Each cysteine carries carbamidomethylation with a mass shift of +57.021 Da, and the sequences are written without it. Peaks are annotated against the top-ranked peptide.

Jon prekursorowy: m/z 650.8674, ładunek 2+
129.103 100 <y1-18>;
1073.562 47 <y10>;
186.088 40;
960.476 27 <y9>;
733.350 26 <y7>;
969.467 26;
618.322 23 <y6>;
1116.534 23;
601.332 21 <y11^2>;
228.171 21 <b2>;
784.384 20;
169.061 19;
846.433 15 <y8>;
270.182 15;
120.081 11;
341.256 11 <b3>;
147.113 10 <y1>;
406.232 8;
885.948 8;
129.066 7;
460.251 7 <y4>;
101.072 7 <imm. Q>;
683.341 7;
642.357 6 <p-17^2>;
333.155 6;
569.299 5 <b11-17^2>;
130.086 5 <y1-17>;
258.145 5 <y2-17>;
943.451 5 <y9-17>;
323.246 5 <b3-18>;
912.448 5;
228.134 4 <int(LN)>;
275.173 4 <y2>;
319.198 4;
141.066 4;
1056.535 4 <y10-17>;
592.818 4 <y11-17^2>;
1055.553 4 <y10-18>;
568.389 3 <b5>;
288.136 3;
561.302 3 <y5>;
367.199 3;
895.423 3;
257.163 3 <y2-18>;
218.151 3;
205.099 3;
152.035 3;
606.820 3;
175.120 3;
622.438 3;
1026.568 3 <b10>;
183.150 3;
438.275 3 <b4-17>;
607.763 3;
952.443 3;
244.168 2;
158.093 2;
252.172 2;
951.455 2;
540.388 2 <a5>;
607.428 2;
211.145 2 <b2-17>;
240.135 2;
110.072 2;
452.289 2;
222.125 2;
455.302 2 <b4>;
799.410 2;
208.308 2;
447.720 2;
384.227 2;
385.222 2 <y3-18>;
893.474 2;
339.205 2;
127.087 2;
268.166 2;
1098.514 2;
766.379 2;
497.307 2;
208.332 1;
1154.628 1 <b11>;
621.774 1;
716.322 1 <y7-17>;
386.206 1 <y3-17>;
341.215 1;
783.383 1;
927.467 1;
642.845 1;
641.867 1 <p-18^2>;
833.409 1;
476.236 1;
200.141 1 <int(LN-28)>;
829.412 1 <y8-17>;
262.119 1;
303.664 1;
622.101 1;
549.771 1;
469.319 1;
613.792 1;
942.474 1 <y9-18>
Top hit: VKLNLDGTGQQK
Assignment confidence: almost certain
Mods: none
Molecular formula: C55H97N17O19
Calculated monoisotopic mass: 1299.7147 Da
Precursor error: +4.3 ppm
Matched intensity: 57%
Neutral mass: 1299.720 Da
Residues whose order the peaks leave open: G9-Q10
Another precursor seems to contribute: GQFGQTNYSTAK [z=2] - 186.09 = b2; 218.15 = y2; 319.20 = y3; 333.16 = b3; 406.23 = y4; 683.34 = y6; 784.38 = y7; 912.45 = y8; 969.47 = y9; 1116.53 = y10

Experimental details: The biological material was derived from Burkholderia sp. H5.7(2011). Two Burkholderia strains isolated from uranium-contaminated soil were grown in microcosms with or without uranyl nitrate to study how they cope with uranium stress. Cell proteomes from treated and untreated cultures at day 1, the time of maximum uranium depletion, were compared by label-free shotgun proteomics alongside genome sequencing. Sample details: strain: SRS-46; genome: SAMN08567954; material: cells; treatment: untreated (no uranium); dose: 0 µM uranium; time: 1 day; medium: 4 M medium with 0.04% yeast extract. Digestion of the proteins employed trypsin. Spectra from Q Exactive.